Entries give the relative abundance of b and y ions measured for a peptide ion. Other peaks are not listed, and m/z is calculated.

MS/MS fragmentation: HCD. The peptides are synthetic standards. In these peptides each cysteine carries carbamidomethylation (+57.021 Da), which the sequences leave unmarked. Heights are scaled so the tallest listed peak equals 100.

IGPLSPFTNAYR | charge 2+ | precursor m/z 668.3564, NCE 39
    (171.1128,2) <b2>
    (175.1190,14) <y1>
    (268.1656,13) <b3>
    (338.1823,4) <y2>
    (409.2194,4) <y3>
    (434.7192,6) <y7^2>
    (478.2352,1) <y8^2>
    (523.2623,5) <y4>
    (624.3100,13) <y5>
    (771.3784,11) <y6>
    (868.4312,100) <y7>
    (955.4632,55) <y8>
    (1068.5472,17) <y9>
    (1165.6000,4) <y10>
    (1222.6215,7) <y11>

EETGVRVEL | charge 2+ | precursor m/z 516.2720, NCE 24
    (132.1019,14) <y1>
    (259.0925,8) <b2>
    (261.1445,2) <y2>
    (360.2129,2) <y3>
    (387.2294,10) <y7^2>
    (450.7247,1) <b8^2>
    (516.3140,100) <y4>
    (615.3824,5) <y5>
    (672.4039,14) <y6>
    (771.3995,2) <b7>
    (773.4516,21) <y7>
    (900.4421,5) <b8>

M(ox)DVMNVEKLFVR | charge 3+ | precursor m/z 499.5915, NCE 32
    (175.1190,40) <y1>
    (263.0696,15) <b2>
    (267.6736,3) <y4^2>
    (274.1874,19) <y2>
    (331.7210,15) <y5^2>
    (362.1380,21) <b3>
    (396.2423,6) <y6^2>
    (421.2558,90) <y3>
    (445.7766,14) <y7^2>
    (493.1785,4) <b4>
    (502.7980,41) <y8^2>
    (534.3398,100) <y4>
    (568.3182,66) <y9^2>
    (607.2214,5) <b5>
    (617.8525,22) <y10^2>
    (662.4348,65) <y5>
    (675.3659,25) <y11^2>
    (706.2899,3) <b6>
    (791.4774,70) <y6>
    (890.5458,19) <y7>
    (1004.5887,31) <y8>
    (1135.6293,3) <y9>

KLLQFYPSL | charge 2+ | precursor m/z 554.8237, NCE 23
    (132.1019,13) <y1>
    (219.1339,4) <y2>
    (242.1863,1) <b2>
    (316.1867,78) <y3>
    (355.2704,6) <b3>
    (397.2340,4) <b6^2>
    (445.7604,5) <b7^2>
    (479.2500,16) <y4>
    (483.3289,7) <b4>
    (489.2764,5) <b8^2>
    (626.3184,4) <y5>
    (630.3973,23) <b5>
    (754.3770,3) <y6>
    (793.4607,100) <b6>
    (867.4611,1) <y7>
    (890.5134,1) <b7>
    (977.5455,29) <b8>

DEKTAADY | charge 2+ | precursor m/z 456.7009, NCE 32
    (182.0812,100) <y1>
    (245.0768,8) <b2>
    (273.1319,4) <b5^2>
    (297.1081,17) <y2>
    (373.1718,7) <b3>
    (474.2195,9) <b4>
    (545.2566,10) <b5>
    (616.2937,9) <b6>
    (668.3250,7) <y6>
    (731.3206,16) <b7>